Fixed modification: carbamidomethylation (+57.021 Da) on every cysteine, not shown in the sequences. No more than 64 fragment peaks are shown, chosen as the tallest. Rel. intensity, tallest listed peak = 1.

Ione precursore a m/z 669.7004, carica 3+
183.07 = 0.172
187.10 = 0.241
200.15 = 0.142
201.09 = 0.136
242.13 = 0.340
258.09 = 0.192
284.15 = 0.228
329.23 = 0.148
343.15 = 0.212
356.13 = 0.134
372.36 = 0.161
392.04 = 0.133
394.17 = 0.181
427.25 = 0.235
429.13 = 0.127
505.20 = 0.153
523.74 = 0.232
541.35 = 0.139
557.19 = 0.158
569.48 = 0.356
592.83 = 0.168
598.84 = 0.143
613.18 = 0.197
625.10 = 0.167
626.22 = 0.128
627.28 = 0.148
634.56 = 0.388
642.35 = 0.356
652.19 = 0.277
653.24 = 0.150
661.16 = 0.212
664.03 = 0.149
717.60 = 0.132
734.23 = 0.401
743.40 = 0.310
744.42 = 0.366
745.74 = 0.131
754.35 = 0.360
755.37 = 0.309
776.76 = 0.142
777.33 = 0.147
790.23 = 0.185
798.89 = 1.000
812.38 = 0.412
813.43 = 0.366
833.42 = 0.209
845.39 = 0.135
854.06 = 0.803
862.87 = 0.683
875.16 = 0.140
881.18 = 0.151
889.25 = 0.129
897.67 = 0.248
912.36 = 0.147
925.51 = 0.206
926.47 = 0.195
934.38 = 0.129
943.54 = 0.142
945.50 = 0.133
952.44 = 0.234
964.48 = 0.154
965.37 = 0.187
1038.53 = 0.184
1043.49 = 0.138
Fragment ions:
505.20  y4
642.35  y5 +H
755.37  y6 +L
812.38  y7 +G
925.51  y8 +I
1038.53  y9 +L
634.56  y11++ +TQ
734.23  y13++ +AQ
798.89  y14++ +E
862.87  y15++ +Q
284.15  b3 +GLL
541.35  b5 +QE
598.84  b11++
627.28  b12++ +G
258.09  y2-NH3
394.17  b4-H2O
Suggested sequence: GLLQEAQTQLIGLHTEQK
Reliability: 99%
PTMs: none
Theoretical neutral mass: 2006.0797 Da
Mass error: -0.1 ppm
Matched intensity: 34%
Bonds covered: 10 of 17
Source protein: Sperm-associated antigen 5 (Spag5, Q7TME2)
Location: 582-599
Protein's organism: Mus musculus
Order not fixed by the main ion series: G1-L3, A6-Q7, T8-Q9, T15-K18

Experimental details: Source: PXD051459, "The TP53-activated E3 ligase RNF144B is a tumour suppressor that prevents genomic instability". The sample derives from Mus musculus. The proteins were cleaved with trypsin. MS2 spectra: HCD, acquired on Orbitrap Eclipse. Expect fragment mass errors of up to 0.5 m/z.